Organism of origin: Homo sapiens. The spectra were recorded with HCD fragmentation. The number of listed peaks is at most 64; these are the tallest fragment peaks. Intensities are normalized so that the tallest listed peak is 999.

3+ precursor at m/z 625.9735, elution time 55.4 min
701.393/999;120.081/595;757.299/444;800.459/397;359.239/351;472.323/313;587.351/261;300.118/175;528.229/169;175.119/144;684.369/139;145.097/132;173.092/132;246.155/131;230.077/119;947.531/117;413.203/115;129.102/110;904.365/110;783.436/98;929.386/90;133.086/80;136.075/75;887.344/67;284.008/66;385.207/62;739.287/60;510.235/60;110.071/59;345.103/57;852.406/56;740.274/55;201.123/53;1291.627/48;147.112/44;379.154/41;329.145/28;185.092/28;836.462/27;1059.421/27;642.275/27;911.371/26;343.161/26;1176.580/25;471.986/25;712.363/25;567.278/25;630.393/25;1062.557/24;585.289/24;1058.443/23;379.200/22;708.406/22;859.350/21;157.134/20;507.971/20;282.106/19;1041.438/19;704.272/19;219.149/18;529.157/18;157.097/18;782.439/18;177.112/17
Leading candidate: ATPSDIDNDFVNDIIAR
Estimated confidence: 99%
Modifications: none | Elemental formula: C80H126N22O30 | Calculated monoisotopic mass: 1874.9010 Da | Backbone bonds with an ion: 11 of 16 | Source protein: Lysozyme g-like protein 2 (LYG2, Q86SG7) | Organism: Homo sapiens | Precursor neutral mass: 1874.899 Da | Stretches of unproven order: A1-T2, P3-I6, D7-N8
Peak annotations:
mz,ion
120.081,imm F
145.097,a2
157.097,PS-CO internal
173.092,b2
175.119,y1
185.092,PS internal
230.077,DN internal
246.155,y2
282.106,PSD-H2O internal
300.118,PSD internal
329.145,VND internal
343.161,IDN internal
345.103,DND internal
359.239,y3
413.203,PSDI internal
472.323,y4
528.229,PSDID internal
567.278,b6-H2O
585.289,b6
587.351,y5
642.275,PSDIDN internal
684.369,y6-NH3
701.393,y6
783.436,y7-NH3
800.459,y7
852.406,y15^2
911.371,b9-H2O
929.386,b9
947.531,y8
1058.443,b10-H2O
1059.421,b10-NH3
1062.557,y9
1291.627,y11